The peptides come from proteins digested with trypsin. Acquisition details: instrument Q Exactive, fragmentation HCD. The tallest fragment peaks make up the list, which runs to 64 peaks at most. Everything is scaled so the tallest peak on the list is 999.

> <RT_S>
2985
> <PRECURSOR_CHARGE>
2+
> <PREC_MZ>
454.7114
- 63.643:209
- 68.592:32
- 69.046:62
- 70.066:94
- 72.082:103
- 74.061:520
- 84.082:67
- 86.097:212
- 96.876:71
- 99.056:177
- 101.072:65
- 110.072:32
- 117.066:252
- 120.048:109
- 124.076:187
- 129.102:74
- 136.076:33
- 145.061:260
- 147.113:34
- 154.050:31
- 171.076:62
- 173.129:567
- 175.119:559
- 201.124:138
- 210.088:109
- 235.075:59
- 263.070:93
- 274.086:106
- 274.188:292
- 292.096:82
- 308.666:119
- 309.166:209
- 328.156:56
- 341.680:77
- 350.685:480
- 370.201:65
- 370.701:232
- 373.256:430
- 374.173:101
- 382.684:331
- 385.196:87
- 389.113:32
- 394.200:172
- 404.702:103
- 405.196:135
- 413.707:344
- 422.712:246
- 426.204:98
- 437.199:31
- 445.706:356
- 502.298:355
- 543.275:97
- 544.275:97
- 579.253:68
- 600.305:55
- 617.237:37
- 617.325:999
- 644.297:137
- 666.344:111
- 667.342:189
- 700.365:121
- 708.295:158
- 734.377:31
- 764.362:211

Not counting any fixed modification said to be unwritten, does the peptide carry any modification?
Yes, report oxidation on M3.

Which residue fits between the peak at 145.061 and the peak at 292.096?
Observed difference: 147.035. Matching residue: methionine (M) with oxidation. Residue mass: 147.035.

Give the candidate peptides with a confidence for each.
GSM(ox)DEVVR
Probability correct: 99%

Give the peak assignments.
ion	m/z
V immonium	72.082
a2	117.066
b2	145.061
y1	175.119
internal SM(ox)	235.075
internal M(ox)D	263.070
b3-H2O	274.086
y2	274.188
b3	292.096
y5²⁺	309.166
y6-CH4SO²⁺	350.685
y3	373.256
y6-NH3²⁺	374.173
y6²⁺	382.684
b4-H2O	389.113
y7-CH4SO²⁺	394.200
precursor-CH4SO²⁺	422.712
y7²⁺	426.204
precursor-H2O²⁺	445.706
y4	502.298
y5-NH3	600.305
y5	617.325
y6-CH4SO	700.365
y6	764.362

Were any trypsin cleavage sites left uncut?
No, none.